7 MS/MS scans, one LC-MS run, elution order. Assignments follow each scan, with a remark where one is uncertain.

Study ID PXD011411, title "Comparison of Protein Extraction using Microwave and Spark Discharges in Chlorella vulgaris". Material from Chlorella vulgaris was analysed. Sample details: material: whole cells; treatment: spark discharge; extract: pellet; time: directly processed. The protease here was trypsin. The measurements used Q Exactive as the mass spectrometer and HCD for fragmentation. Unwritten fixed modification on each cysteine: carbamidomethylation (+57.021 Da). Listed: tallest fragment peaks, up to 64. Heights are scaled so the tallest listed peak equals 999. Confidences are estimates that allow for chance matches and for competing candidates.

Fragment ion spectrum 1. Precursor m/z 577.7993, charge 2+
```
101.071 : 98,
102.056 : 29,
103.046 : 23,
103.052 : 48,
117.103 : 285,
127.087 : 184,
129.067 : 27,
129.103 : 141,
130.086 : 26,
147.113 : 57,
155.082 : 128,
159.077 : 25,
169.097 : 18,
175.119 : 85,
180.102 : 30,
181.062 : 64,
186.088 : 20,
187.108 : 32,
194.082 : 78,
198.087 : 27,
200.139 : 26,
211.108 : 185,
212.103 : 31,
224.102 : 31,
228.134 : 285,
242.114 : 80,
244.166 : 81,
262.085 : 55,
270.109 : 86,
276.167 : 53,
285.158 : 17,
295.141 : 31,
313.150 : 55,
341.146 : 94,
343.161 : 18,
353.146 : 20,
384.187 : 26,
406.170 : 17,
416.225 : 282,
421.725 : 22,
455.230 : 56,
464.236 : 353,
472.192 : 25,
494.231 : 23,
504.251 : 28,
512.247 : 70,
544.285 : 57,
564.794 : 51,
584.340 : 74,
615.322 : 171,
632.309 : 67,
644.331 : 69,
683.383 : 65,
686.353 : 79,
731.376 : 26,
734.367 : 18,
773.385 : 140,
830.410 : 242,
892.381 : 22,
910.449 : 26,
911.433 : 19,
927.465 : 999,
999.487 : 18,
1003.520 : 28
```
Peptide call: VQPGSAAQPSGR
P(correct): 99%
Mass error: +0.1 ppm
Share of listed intensity explained: 65%
Backbone bonds with an ion: 8 of 11
Protein's organism: Chlorella vulgaris
Precursor neutral mass: 1153.584 Da
Order not fixed by the main ion series: V1-Q2, P9-G11
Assignments:
* 175.119 = y1 +R
* 416.225 = y4 +PSG
* 544.285 = y5 +Q
* 615.322 = y6 +A
* 686.353 = y7 +A
* 773.385 = y8 +S
* 830.410 = y9 +G
* 927.465 = y10 +P
* 464.236 = y10(2+)
* 228.134 = b2 +VQ
* 455.230 = y10-18(2+)
* 211.108 = b2-17
* 200.139 = a2
* 127.087 = int PG-28
* 155.082 = int PG
* 159.077 = int SA
* 224.102 = int PGS-18
* 242.114 = int PGS
* 295.141 = int QPS-18
* 313.150 = int QPS
* 384.187 = int AQPS
* 512.247 = int PGSAAQ
* 101.071 = Imm-Q

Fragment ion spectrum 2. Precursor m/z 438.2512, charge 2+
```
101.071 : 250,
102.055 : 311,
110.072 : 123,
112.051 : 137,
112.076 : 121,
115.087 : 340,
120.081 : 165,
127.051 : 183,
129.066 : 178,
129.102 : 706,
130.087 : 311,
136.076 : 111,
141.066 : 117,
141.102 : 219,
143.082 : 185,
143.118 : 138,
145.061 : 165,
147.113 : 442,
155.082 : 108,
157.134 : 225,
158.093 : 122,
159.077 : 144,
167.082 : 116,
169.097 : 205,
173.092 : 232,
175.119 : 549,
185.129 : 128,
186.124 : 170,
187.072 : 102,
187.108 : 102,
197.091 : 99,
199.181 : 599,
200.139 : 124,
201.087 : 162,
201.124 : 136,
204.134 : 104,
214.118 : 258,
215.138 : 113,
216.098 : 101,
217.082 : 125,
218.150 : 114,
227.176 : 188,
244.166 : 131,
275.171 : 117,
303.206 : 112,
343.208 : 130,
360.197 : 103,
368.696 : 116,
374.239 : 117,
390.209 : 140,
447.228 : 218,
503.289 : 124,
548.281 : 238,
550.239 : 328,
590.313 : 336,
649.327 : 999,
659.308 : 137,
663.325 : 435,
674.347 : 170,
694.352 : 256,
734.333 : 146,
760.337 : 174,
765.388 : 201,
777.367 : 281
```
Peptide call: LLTTSGQR
P(correct): 85%
Mass error: +0.7 ppm
Share of listed intensity explained: 24%
Backbone bonds with an ion: 5 of 7
Protein's organism: Chlorella vulgaris
Precursor neutral mass: 874.488 Da
Order not fixed by the main ion series: G6-Q7
Assignments:
* 175.119 = y1 +R
* 360.197 = y3 +GQ
* 447.228 = y4 +S
* 548.281 = y5 +T
* 649.327 = y6 +T
* 227.176 = b2 +LL
* 158.093 = y1-17
* 199.181 = a2
* 101.071 = Imm-Q

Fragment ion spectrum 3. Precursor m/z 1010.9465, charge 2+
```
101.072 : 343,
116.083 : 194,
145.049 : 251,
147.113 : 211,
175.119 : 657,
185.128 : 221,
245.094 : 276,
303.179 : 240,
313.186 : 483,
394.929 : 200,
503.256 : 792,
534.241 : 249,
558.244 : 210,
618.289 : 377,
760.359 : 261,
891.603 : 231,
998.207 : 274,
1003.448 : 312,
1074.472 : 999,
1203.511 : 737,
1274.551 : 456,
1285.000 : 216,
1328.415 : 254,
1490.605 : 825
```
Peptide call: LAQAM(+15.99)SEAEADQAADAEQR
P(correct): 99%
Mass error: -0.9 ppm
Share of listed intensity explained: 63%
Backbone bonds with an ion: 11 of 18
Protein's organism: Chlorella vulgaris
Precursor neutral mass: 2019.878 Da
Order not fixed by the main ion series: L1-A2, A4-S6, D11-Q12, A13-D15, A16-E17
Assignments:
* 175.119 = y1 +R
* 303.179 = y2 +Q
* 503.256 = y4 +AE
* 760.359 = y7 +AAD
* 1003.448 = y9 +DQ
* 1074.472 = y10 +A
* 1203.511 = y11 +E
* 1274.551 = y12 +A
* 185.128 = b2 +LA
* 313.186 = b3 +Q
* 618.289 = b6 +AM(+15.99)S
* 101.072 = Imm-Q

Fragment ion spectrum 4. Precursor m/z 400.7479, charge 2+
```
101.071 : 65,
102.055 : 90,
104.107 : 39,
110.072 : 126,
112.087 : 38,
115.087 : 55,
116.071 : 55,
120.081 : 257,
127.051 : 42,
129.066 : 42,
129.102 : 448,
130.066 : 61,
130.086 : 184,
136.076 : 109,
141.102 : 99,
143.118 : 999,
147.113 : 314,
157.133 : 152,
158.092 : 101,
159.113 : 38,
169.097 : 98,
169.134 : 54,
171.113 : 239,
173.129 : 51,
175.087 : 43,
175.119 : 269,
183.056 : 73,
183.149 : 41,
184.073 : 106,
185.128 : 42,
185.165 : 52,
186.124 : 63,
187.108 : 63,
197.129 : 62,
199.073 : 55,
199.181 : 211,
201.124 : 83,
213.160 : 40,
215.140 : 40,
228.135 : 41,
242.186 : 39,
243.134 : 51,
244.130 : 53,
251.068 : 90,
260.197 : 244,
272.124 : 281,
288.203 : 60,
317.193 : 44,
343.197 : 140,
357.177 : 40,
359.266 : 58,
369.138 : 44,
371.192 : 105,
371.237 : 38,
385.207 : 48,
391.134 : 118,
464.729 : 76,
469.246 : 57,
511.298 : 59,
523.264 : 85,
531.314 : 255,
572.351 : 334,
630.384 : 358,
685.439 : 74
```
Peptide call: GLVGDVIK
P(correct): 85%
Mass error: +1.1 ppm
Share of listed intensity explained: 46%
Backbone bonds with an ion: 5 of 7
Protein's organism: Chlorella vulgaris
Precursor neutral mass: 799.481 Da
Order not fixed by the main ion series: G1-L2, G4-D5
Assignments:
* 147.113 = y1 +K
* 260.197 = y2 +I
* 359.266 = y3 +V
* 531.314 = y5 +GD
* 630.384 = y6 +V
* 171.113 = b2 +GL
* 129.102 = y1-18
* 130.086 = y1-17
* 143.118 = a2
* 242.186 = a3
* 272.124 = int VGD
* 371.192 = int VGDV
* 385.207 = int LVGD

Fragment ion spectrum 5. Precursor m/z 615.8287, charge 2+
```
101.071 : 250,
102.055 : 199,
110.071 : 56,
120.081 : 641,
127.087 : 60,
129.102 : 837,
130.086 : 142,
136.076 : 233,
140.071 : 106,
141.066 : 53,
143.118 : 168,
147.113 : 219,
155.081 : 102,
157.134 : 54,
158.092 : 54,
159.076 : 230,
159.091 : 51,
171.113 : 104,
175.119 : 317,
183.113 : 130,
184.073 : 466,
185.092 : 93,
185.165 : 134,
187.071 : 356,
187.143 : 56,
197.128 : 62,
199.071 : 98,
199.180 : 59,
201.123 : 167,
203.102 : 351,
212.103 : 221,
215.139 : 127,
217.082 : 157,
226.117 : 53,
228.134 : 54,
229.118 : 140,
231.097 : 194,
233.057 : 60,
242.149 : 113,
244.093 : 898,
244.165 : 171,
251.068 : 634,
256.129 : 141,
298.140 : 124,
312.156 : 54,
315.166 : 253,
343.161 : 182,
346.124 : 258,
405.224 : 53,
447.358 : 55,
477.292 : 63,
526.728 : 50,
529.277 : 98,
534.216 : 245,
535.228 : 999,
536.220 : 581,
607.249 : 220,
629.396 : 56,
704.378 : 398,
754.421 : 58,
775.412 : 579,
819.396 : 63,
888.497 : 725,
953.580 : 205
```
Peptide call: DAGVIAGLEVMR
P(correct): 98%
Mass error: -0.8 ppm
Share of listed intensity explained: 31%
Backbone bonds with an ion: 7 of 11
Precursor neutral mass: 1229.643 Da
Order not fixed by the main ion series: D1-A2, G7-E9, V10-M11
Assignments:
* 175.119 = y1 +R
* 405.224 = y3 +VM
* 704.378 = y6 +GLE
* 775.412 = y7 +A
* 888.497 = y8 +I
* 187.071 = b2 +DA
* 244.093 = b3 +G
* 343.161 = b4 +V
* 158.092 = y1-17
* 159.076 = a2
* 315.166 = a4
* 228.134 = int AGV
* 242.149 = int IAG
* 102.055 = Imm-E

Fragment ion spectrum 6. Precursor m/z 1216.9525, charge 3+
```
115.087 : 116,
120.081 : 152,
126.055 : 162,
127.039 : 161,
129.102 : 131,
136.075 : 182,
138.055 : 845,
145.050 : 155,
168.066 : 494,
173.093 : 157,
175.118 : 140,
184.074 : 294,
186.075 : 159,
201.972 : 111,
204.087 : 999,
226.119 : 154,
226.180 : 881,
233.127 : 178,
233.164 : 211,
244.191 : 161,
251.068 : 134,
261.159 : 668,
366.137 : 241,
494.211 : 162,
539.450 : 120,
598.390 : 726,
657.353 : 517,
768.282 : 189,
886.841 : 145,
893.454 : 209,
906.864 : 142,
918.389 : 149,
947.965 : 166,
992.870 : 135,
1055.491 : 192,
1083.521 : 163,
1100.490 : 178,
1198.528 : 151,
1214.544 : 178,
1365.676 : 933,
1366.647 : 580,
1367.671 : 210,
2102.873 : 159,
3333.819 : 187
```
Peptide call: unassigned
Precursor neutral mass: 3647.836 Da

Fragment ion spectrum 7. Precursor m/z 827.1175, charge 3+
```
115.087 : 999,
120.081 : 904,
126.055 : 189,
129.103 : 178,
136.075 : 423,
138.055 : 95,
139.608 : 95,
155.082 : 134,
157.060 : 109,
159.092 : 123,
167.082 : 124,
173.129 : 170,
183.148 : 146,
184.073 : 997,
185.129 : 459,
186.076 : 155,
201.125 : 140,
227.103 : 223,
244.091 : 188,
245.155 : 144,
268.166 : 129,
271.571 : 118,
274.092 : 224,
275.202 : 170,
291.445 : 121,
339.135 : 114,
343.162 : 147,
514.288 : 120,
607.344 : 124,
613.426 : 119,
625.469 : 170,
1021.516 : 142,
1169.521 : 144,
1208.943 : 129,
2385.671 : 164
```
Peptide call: no peptide assigned
Precursor neutral mass: 2478.331 Da